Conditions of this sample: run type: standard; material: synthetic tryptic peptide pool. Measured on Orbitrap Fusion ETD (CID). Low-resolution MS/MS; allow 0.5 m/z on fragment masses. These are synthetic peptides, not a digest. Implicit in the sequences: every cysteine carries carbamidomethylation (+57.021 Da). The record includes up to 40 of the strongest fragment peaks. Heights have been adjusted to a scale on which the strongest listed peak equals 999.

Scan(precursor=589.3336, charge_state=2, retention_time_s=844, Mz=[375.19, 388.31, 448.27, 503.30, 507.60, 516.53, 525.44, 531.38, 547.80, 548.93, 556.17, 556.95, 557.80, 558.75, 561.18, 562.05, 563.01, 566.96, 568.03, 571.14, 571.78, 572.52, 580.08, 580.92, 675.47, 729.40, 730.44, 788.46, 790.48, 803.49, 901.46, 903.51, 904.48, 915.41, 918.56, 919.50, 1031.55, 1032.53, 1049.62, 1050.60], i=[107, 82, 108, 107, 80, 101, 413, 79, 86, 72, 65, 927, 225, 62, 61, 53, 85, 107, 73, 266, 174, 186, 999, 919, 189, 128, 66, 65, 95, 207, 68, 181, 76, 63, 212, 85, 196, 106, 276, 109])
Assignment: KMDKSTVLQK
Estimated confidence: firm, 99%
Modified residues: none
Formula: C50H92N14O16S
Precursor mass error: -0.8 ppm
Backbone bonds with an ion: 7 of 9
Stretches of unproven order: S5-V7
Identified fragments: 580.08: p-H2O^2 | 525.44: y9^2 | 1049.62: y9 | 918.56: y8 | 803.49: y7 | 1031.55: b9 | 675.47: y6 | 903.51: b8 | 1050.60: y9 iso1 | 375.19: b3 | 503.30: b4 | 516.53: b9^2 or y9-H2O^2 | 790.48: b7 | 919.50: y8 iso1 | 388.31: y3 | 904.48: b8 iso1 | 901.46: y8-NH3